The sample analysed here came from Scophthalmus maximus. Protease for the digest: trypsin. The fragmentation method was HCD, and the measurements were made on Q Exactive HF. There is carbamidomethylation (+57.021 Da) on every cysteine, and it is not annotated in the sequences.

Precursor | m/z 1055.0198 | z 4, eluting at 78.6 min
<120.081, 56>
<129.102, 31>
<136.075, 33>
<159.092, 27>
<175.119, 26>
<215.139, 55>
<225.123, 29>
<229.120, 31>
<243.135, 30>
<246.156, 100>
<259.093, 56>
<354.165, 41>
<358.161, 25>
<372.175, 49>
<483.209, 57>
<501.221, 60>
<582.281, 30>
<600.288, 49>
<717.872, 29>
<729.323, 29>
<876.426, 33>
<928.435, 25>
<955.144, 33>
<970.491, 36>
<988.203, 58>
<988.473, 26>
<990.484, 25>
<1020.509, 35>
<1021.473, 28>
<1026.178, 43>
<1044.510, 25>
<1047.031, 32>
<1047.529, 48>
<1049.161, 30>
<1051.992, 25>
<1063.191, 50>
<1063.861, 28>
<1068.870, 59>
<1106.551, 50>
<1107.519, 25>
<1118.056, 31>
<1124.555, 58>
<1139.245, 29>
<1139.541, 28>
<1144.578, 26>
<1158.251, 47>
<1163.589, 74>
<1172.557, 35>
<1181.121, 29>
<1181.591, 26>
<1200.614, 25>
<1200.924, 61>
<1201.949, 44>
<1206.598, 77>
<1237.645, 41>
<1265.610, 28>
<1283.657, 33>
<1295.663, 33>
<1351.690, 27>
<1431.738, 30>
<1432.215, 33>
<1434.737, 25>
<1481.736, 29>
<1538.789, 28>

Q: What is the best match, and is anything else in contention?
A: ELEEVEGNLQDVCLDLLHATAFQGTPLGHSVLGPSEN(+0.98)AR [good, 95%]

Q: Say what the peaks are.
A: 120.08 is imm. F; 175.12 is y1+; 215.14 is a2+; 225.12 is b2-H2O+; 229.12 is internal EV; 243.14 is b2+; 246.16 is y2+; 259.09 is internal EE; 354.17 is b3-H2O+; 358.16 is internal EEV; 372.18 is b3+; 483.21 is b4-H2O+; 501.22 is b4+; 582.28 is b5-H2O+; 600.29 is b5+; 717.87 is y14++; 729.32 is b6+; 1020.51 is y20++; 1026.18 is y29+++; 1047.03 is y21-H2O++; 1047.53 is y21-NH3++; 1063.19 is b29+++; 1068.87 is y30+++; 1106.55 is y31+++; 1124.56 is y22++; 1144.58 is y32+++; 1163.59 is y33+++; 1181.12 is y23++; 1206.60 is y34+++; 1237.65 is y24++; 1351.69 is y26++; 1431.74 is y27++; 1434.74 is y14+; 1538.79 is y29++

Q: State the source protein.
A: Mitochondrial-processing peptidase subunit beta (F2P81_013012, A0A6A4SW26), residues 169 to 207; number of other genes with the same peptide: 2.

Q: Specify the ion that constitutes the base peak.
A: Ion: y2+. m/z: 246.156. Corresponds to the last 2 residues (AR), charge 1+.